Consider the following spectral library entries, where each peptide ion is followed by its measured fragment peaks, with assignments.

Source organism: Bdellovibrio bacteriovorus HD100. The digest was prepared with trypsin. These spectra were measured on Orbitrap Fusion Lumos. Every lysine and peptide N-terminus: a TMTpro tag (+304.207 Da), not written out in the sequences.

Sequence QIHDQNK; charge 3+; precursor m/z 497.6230
110.071, 54 (H immonium) | 226.812, 6 | 226.827, 27 | 230.170, 6 | 233.179, 4 | 251.150, 6 (int. IH) | 253.092, 15 (int. HD) | 272.136, 3
305.214, 22 (cleaved tag) | 328.214, 32 | 342.212, 24 (b3++) | 362.235, 13 | 363.733, 8 | 366.176, 4 (int. IHD) | 388.287, 17 | 399.725, 54 (b4++)
408.238, 18 | 433.273, 100 (b1) | 451.319, 28 (y1) | 463.754, 9 (b5++) | 473.257, 19 (y5++) | 491.950, 9 (precursor-NH3+++) | 518.362, 20 (a2) | 520.775, 5 (b6++)
521.269, 13 | 529.793, 5 (y6++) | 546.357, 90 (b2) | 548.335, 3 (y2-NH3) | 562.354, 4 | 565.363, 33 (y2) | 593.830, 7 | 637.306, 7
659.863, 7 | 665.365, 11 | 665.865, 16 | 667.871, 10 | 668.373, 14 | 676.393, 17 (y3-NH3) | 683.414, 7 (b3) | 693.420, 18 (y3)
745.507, 5 | 764.419, 3 | 785.364, 4 | 791.419, 6 (y4-NH3) | 798.442, 19 (b4) | 808.448, 26 (y4) | 816.450, 3 | 825.437, 3
832.465, 9 | 833.464, 21 | 834.463, 26 | 837.472, 7 | 838.480, 8 | 926.501, 3 (b5) | 945.510, 11 (y5) | 1041.550, 4
1058.574, 7 | 1124.845, 3 | 1155.970, 3 | 1168.586, 6 | 1170.581, 5 | 1178.615, 4 | 1180.627, 4 | 1182.618, 5
Match probability: 99%

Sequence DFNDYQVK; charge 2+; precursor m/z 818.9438
226.822, 73 | 226.834, 4 | 230.170, 21 | 232.177, 7 | 233.181, 14 | 305.214, 15 (cleaved tag) | 348.256, 4 | 357.443, 3
388.288, 7 | 420.241, 57 (b1) | 451.319, 83 (y1) | 511.285, 4 | 550.388, 47 (y2) | 567.308, 13 (b2) | 584.336, 5 | 653.354, 5 (a3)
661.421, 7 (y3-NH3) | 667.863, 5 | 678.444, 25 (y3) | 680.371, 4 | 681.350, 19 (b3) | 745.360, 5 | 773.414, 7 | 791.404, 5
795.377, 4 | 796.379, 100 (b4) | 809.938, 11 (precursor-H2O++) | 810.433, 15 (precursor-NH3++) | 841.509, 48 (y4) | 867.186, 4 | 880.429, 3 | 931.441, 11 (a5)
956.535, 14 (y5) | 959.442, 44 (b5) | 976.467, 10 | 1020.899, 4 | 1043.283, 4 | 1056.503, 6 | 1059.505, 16 (a6) | 1070.587, 6 (y6)
1087.498, 79 (b6) | 1155.899, 5 | 1158.572, 8 (a7) | 1186.566, 36 (b7) | 1200.615, 6 (y7-NH3) | 1204.579, 7 | 1217.647, 23 (y7) | 1314.642, 5
1332.675, 12 | 1458.727, 18 | 1464.745, 14 | 1475.744, 74 | 1480.761, 41 | 1481.767, 43 | 1506.615, 4 | 1644.394, 4
Match probability: 99%

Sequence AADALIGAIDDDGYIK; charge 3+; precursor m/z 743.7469
136.076, 5 (Y immonium) | 226.824, 20 | 229.118, 3 (int. ID) | 230.170, 2 | 231.061, 3 (int. DD) | 233.180, 1 | 242.149, 5 (int. IGA) | 284.197, 2 (int. LIG)
288.081, 1 (int. DDG) | 300.155, 2 (int. DAL) | 305.214, 3 (cleaved tag) | 317.180, 5 | 344.145, 2 (int. IDD) | 346.087, 2 (int. DDD) | 357.176, 3 (int. GAID) | 373.722, 21
376.253, 3 (b1) | 385.098, 2 | 403.108, 5 (int. DDDG) | 430.263, 23 | 447.289, 4 (b2) | 450.318, 4 | 451.320, 70 (y1) | 458.775, 39
494.293, 4 | 516.192, 2 | 520.167, 3 | 538.177, 2 | 562.316, 20 (b3) | 563.401, 3 | 564.404, 56 (y2) | 566.171, 2
587.231, 2 | 605.356, 1 (a4) | 626.237, 1 | 632.351, 4 | 633.353, 60 (b4) | 644.251, 2 | 651.263, 1 | 666.411, 1
718.442, 7 (a5) | 727.468, 9 (y3) | 728.421, 2 (b5-H2O) | 745.439, 6 | 746.436, 100 (b5) | 761.315, 1 | 784.489, 17 (y4) | 831.529, 2 (a6)
841.510, 1 (b6-H2O) | 859.520, 33 (b6) | 881.506, 1 (y5-H2O) | 899.515, 7 (y5) | 916.542, 17 (b7) | 959.589, 2 (a8) | 987.579, 21 (b8) | 996.533, 1 (y6-H2O)
1014.540, 7 (y6) | 1100.666, 3 (b9) | 1111.560, 2 (y7-H2O) | 1129.567, 11 (y7) | 1215.695, 1 (b10) | 1242.653, 3 (y8) | 1370.714, 3 (y10) | 1502.767, 2 (b13)
Match probability: 99%

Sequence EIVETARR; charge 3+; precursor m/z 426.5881
175.119, 58 (y1) | 207.643, 12 | 226.822, 28 | 252.156, 28 (y4++) | 273.121, 9 | 274.120, 5 | 275.122, 6 | 278.114, 5
279.141, 5 | 280.138, 6 | 290.146, 4 | 304.119, 4 | 305.215, 10 (cleaved tag) | 314.193, 5 (y2-NH3) | 316.677, 9 (y5++) | 323.225, 14
347.203, 7 | 360.211, 4 | 366.210, 9 (y6++) | 385.229, 11 (y3-NH3) | 386.204, 4 | 411.912, 10 | 420.584, 9 (precursor-H2O+++) | 422.754, 33 (y7++)
434.257, 100 (b1) | 442.276, 9 | 476.245, 12 | 486.278, 27 (y4-NH3) | 503.304, 20 (y4) | 547.341, 84 (b2) | 550.799, 20 | 558.810, 52
559.310, 79 | 561.323, 33 | 561.821, 45 | 614.335, 7 (y5-H2O) | 615.321, 51 (y5-NH3) | 632.347, 25 (y5) | 646.410, 21 (b3) | 670.385, 6
671.383, 7 | 688.398, 12 | 692.442, 5 | 713.403, 3 (y6-H2O) | 714.389, 36 (y6-NH3) | 731.414, 23 (y6) | 740.319, 11 | 745.317, 3
775.451, 10 (b4) | 784.467, 7 | 799.429, 4 | 802.474, 4 | 817.447, 3 | 826.488, 3 (y7-H2O) | 827.472, 27 (y7-NH3) | 837.371, 15
844.501, 12 (y7) | 943.502, 5 | 949.517, 5 | 956.521, 9 | 960.514, 4 | 961.515, 8 | 967.533, 5 | 973.539, 6
Match probability: 99%